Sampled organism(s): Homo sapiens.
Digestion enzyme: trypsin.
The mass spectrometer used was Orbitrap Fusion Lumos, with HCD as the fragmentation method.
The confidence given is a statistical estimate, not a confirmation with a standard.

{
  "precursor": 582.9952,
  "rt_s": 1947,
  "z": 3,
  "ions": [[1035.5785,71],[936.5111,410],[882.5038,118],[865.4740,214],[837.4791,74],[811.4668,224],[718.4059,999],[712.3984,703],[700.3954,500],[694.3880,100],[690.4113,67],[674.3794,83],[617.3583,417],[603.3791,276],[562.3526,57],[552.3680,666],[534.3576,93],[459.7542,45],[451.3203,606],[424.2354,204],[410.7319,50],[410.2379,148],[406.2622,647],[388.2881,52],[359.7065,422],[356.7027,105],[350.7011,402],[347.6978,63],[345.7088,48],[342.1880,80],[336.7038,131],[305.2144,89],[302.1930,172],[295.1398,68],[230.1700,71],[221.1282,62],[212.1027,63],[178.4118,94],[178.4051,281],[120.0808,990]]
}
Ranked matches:
  (tmtpro)-TPNTFAVC(cam)TK(tmtpro)	99%
Elemental formula: C65[13C]14H129N15[15N]4O22S | Theoretical neutral mass: 1745.9631 Da | Precursor error: +0.4 ppm | Matched intensity: 72% | Bonds covered: 8 of 9 | Protein: Kinesin-like protein KIF1B (KIF1B, O60333) | Location: 1764-1773 | Protein's organism: Homo sapiens | Residues the ladder does not order: P2-N3
Explained peaks: 451.3203 (y1), 552.3680 (y2), 712.3984 (y3), 356.7027 (y3^2), 811.4668 (y4), 882.5038 (y5), 406.2622 (b1), 617.3583 (b3), 718.4059 (b4), 865.4740 (b5), 936.5111 (b6), 1035.5785 (b7), 534.3576 (y2-18), 694.3880 (y3-18), 347.6978 (y3-18^2), 700.3954 (b4-18), 690.4113 (a4), 837.4791 (a5), 212.1027 (int PN), 120.0808 (F immonium), 305.2144 (intact tag)